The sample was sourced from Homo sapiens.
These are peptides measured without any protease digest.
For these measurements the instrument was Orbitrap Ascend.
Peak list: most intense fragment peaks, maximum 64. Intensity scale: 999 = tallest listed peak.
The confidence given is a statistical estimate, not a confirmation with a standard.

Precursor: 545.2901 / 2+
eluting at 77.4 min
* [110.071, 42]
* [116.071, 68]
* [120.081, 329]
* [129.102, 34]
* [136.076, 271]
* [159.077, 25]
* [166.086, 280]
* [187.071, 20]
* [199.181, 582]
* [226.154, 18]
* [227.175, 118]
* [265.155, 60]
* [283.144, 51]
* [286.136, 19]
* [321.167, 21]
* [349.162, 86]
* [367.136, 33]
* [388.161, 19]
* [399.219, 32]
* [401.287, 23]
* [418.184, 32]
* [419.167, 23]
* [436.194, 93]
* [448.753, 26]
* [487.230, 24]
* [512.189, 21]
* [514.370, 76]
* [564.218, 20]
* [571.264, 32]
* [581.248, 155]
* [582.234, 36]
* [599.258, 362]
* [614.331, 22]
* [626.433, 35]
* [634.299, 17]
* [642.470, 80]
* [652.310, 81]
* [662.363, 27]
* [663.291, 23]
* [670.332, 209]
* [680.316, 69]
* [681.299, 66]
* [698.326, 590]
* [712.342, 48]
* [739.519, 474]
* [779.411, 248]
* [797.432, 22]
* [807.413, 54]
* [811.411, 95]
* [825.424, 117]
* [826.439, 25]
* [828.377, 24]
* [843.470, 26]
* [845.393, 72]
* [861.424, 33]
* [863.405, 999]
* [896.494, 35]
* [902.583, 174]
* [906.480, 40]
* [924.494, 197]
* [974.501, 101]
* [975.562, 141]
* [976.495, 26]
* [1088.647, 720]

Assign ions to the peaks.
166.086 → y1
265.155 → y2
652.310 → y5
863.405 → y7
976.495 → y8
227.175 → b2
662.363 → b6
825.424 → b7
924.494 → b8
634.299 → y5-H2O
845.393 → y7-H2O
807.413 → b7-H2O
906.480 → b8-H2O
199.181 → a2
797.432 → a7
896.494 → a8
349.162 → internal-PNH
388.161 → internal-HSY
436.194 → internal-PNHS
487.230 → internal-HSYV
599.258 → internal-PNHSY
698.326 → internal-PNHSYV
110.071 → imm H
120.081 → imm F
136.076 → imm Y

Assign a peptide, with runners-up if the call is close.
LLPNHSYVF (confidence 99%)

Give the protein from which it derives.
Integrin beta-4 (ITGB4, P16144), residues 1590 to 1598.

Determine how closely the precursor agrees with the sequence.
The m/z should be 545.2900 in theory, so the error is +0.2 ppm.

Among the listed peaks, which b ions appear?
b2, b6, b7 and b8.

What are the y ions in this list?
y1, y2, y5, y7 and y8.